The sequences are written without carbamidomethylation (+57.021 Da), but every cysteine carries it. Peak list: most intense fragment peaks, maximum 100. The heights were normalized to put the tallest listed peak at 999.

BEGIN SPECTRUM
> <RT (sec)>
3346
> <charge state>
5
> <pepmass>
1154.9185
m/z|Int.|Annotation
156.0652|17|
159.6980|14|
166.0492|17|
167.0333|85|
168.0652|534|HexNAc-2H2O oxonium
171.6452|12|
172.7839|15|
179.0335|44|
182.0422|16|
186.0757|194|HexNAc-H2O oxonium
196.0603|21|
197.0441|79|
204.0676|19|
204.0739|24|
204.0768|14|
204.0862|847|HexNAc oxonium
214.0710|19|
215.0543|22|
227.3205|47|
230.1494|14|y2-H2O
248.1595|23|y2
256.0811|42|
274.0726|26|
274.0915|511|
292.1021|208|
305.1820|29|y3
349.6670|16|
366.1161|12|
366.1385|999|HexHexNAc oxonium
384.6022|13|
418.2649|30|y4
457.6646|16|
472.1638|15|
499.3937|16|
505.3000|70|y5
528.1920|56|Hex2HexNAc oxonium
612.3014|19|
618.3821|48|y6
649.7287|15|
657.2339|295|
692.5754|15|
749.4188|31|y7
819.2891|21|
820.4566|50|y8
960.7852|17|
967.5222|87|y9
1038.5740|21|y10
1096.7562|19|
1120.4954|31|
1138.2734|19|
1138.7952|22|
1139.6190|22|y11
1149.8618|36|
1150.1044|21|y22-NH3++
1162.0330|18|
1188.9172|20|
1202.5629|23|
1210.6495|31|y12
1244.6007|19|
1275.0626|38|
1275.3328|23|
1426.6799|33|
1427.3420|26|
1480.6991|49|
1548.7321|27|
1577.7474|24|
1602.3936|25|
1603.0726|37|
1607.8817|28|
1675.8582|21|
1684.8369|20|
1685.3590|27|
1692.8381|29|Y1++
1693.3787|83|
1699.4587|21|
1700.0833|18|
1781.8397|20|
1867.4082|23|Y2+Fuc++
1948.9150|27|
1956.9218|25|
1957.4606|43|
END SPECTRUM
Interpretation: QLAHQSNSTNIFFSPVSIATAFAMLSLGTK, glycosylated (about 2588 Da of glycan, composition uncertain), taking the precursor as the M+1 isotope peak - 90%

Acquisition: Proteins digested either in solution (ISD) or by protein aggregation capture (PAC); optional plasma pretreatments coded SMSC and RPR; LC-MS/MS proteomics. Recorded for this sample: material: plasma. The peptides result from digestion with trypsin. Dissociation method: HCD.